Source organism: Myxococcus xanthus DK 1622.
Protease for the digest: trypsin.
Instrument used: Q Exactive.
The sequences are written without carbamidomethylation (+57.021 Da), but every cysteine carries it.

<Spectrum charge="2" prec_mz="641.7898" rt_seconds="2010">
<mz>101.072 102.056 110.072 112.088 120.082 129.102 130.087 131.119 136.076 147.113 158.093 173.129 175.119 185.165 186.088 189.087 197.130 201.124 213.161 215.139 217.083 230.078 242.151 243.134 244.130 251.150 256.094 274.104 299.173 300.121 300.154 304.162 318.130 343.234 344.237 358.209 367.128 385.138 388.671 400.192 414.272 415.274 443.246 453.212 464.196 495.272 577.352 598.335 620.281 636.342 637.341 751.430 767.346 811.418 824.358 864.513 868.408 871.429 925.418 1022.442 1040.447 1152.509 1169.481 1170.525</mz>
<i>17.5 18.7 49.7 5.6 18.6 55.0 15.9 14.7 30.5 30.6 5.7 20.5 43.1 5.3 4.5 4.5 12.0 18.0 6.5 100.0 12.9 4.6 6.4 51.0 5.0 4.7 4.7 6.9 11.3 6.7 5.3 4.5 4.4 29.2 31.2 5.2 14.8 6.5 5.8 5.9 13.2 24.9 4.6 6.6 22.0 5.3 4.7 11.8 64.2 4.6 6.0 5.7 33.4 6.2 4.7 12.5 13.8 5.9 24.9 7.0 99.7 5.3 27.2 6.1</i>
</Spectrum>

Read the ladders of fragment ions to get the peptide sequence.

The uncharged mass of the precursor at m/z 641.7898 (2+) is 1281.565 Da.

y ions, from the C-terminus, starting at water plus a proton (19.018):
y1 175.119: +156.101 = R
y2 304.162: +129.043 = E
y3 464.196: +160.034 = C(+57.02)
y? 620.281: +156.085 = maybe R, or G + V; order not shown
y? 767.346: +147.065 = F
y? 925.418: +158.072 = maybe A + S, or G + T; order not shown
y? 1040.447: +115.029 = D
y? 1169.481: +129.034 = E
What remains between the final y ion and the whole peptide (MH+)? 113.09 = L/I

From these steps alone: LED[158.072 Da]F[156.085 Da]CER. I and L are not distinguished.

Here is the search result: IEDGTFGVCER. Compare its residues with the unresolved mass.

158.072 = GT (calculated 158.069)
156.085 = GV (calculated 156.090)
Peptide mass: 1281.566 Da (calculated).

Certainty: 0.99
What each peak is: 175.119 y1; 304.162 y2; 464.196 y3; 620.281 y5; 767.346 y6; 925.418 y8; 1040.447 y9; 1169.481 y10; 243.134 b2; 158.093 y1-NH3; 1022.442 y9-H2O; 215.139 a2; 256.094 internal DGT-H2O; 274.104 internal DGT; 102.056 imm. E; 112.088 imm. R-NH3; 120.082 imm. F